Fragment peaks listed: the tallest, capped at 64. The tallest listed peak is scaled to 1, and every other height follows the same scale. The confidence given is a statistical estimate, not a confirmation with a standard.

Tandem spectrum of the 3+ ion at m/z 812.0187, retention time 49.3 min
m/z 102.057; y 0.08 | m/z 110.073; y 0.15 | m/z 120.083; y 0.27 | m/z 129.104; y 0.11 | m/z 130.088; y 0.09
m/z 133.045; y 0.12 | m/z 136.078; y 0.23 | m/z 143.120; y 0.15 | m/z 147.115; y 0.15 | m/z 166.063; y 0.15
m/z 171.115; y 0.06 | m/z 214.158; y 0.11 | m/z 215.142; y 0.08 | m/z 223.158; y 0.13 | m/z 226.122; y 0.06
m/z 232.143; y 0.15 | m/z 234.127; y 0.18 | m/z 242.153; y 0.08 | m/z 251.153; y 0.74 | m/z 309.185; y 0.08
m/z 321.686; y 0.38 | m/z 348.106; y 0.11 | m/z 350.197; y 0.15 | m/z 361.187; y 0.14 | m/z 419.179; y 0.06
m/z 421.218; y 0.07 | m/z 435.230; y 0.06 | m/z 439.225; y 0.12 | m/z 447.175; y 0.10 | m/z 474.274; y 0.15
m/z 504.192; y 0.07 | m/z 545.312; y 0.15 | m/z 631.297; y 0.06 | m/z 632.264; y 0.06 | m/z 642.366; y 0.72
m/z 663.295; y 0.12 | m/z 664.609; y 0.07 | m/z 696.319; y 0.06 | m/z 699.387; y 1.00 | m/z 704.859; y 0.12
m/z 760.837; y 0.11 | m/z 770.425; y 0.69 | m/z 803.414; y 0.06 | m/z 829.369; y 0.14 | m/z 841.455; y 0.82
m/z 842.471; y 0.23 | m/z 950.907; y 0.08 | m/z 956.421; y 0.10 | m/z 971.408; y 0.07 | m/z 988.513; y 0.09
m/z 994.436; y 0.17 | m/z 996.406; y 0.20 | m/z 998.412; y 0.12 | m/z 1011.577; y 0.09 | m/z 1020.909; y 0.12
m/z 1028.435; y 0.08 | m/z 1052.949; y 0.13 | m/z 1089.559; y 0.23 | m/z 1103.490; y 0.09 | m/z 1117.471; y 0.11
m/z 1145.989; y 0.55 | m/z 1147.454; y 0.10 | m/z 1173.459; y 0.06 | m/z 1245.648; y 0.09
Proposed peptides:
1. C(pyrocam)GFVGC(cam)IHGSDLNDHDLDYEK: 40%
2. something unlisted: 60%
Observed mass: 2433.034 Da
Annotated peaks: 147.115 y1, 439.225 y3, 631.297 y10(2+), 760.837 y13(2+), 829.369 y14(2+), 994.436 y17(2+), 696.319 y18(3+), 348.106 b3, 447.175 b4, 504.192 b5, 1173.459 b11, 998.412 b18(2+), 129.104 y1-H2O, 130.088 y1-NH3, 421.218 y3-H2O, 419.179 a4, 102.057 immonium E, 110.073 immonium H, 120.083 immonium F, 133.045 immonium C(cam), 136.078 immonium Y

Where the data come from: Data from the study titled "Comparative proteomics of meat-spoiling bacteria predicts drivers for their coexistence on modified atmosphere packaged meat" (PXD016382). Experimental condition: material: bacterial cells; medium: meat simulation medium; time: exponential growth phase. Digestion protease: trypsin. Spectra from Q Exactive HF-X, fragmentation method HCD.